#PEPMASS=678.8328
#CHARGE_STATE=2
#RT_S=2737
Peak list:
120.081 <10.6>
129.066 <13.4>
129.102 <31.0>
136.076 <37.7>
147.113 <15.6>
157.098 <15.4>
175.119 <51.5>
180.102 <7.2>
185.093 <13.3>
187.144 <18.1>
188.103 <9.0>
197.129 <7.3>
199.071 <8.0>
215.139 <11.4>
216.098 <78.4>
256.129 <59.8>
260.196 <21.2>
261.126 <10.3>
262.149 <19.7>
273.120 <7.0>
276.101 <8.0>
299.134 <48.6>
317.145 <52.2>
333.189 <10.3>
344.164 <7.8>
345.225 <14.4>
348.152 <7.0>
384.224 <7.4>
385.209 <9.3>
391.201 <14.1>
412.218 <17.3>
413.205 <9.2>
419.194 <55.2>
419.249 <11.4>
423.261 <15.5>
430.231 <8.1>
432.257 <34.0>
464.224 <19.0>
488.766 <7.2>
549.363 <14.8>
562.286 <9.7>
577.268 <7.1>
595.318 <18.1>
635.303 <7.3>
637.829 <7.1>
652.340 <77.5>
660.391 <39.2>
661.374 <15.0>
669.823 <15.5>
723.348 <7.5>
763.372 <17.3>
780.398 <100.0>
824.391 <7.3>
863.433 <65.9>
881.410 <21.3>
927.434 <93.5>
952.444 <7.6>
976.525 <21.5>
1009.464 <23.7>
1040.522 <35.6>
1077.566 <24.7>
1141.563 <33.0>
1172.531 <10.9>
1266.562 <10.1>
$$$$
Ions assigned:
* 175.12 = y1 +R
* 345.23 = y3 +GI
* 432.26 = y4 +S
* 595.32 = y5 +Y
* 652.34 = y6 +G
* 780.40 = y7 +Q
* 927.43 = y8 +M(+15.99)
* 464.22 = y8++
* 1040.52 = y9 +L
* 1141.56 = y10 +T
* 216.10 = b2 +TN
* 317.15 = b3 +T
* 430.23 = b4 +L
* 577.27 = b5 +M(+15.99)
* 763.37 = y7-NH3
* 863.43 = y8-CH4SO
* 976.53 = y9-CH4SO
* 1077.57 = y10-CH4SO
* 562.29 = y10-H2O++
* 199.07 = b2-NH3
* 299.13 = b3-H2O
* 412.22 = b4-H2O
* 413.21 = b4-NH3
* 188.10 = a2
* 669.82 = parent-H2O++
* 187.14 = internal TL-CO
* 197.13 = internal TL-H2O
* 215.14 = internal TL
* 261.13 = internal LM(+15.99)
* 276.10 = internal M(+15.99)Q
* 136.08 = Imm-Y
Plausible peptides:
  TNTLM(+15.99)QGYSGIR (99%)
Modifications: oxidation on M5
Molecular formula: C56H93N17O20S
Calculated monoisotopic mass: 1355.6503 Da
Precursor error: +0.5 ppm
Intensity explained: 64%
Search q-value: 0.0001
Residues the ladder does not order: T1-N2, G10-I11

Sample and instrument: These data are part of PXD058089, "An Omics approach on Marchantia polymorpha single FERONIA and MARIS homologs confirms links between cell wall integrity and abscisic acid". The origin of the sample is Marchantia polymorpha. Experimental condition: run type: fraction series; material: thallus with rhizoids; pooled conditions: Tak-1, Tak-2, Mpfer-1, Mpmri-1; extract: strong cation exchange fractionation; fraction: SCX fraction 7. Enzymatic digestion was performed using trypsin. Instrument: Q Exactive Plus; fragmentation: HCD.